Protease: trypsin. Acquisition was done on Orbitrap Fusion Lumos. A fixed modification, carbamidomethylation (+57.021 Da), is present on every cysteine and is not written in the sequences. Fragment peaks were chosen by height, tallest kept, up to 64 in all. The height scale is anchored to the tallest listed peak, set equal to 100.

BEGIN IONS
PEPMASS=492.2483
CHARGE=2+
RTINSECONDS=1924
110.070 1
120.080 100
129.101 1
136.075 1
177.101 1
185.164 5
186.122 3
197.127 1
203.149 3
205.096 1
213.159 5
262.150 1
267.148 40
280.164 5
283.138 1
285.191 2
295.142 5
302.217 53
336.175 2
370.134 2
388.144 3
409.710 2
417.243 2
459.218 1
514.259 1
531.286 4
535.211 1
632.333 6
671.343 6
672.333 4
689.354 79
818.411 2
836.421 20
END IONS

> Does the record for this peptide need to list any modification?
Yes, the peptide has dimethylation on R8.

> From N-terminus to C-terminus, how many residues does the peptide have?
A total of 8 residues.

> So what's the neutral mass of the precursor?
In daltons, 982.482, from (m/z − 1.00728) × 2.

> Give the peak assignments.
203.15: y1, 302.22: y2, 417.24: y3, 531.29: y4, 632.33: y5, 689.35: y6, 836.42: y7, 295.14: b2, 186.12: y1-NH3, 285.19: y2-NH3, 514.26: y4-NH3, 671.34: y6-H2O, 672.33: y6-NH3, 336.18: y6-H2O^2+, 818.41: y7-H2O, 409.71: y7-H2O^2+, 267.15: a2, 177.10: internal FG-CO, 205.10: internal FG, 388.14: internal GTND, 120.08: imm F

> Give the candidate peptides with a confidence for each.
FFGTNDVR(me2)
Assignment confidence: highly likely, 90%
Other candidates: none close

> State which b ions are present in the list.
b2.

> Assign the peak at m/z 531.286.
m/z 531.286 is identified as y4, representing the last 4 residues (NDVR), charge 1+.

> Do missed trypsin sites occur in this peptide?
Count: 0.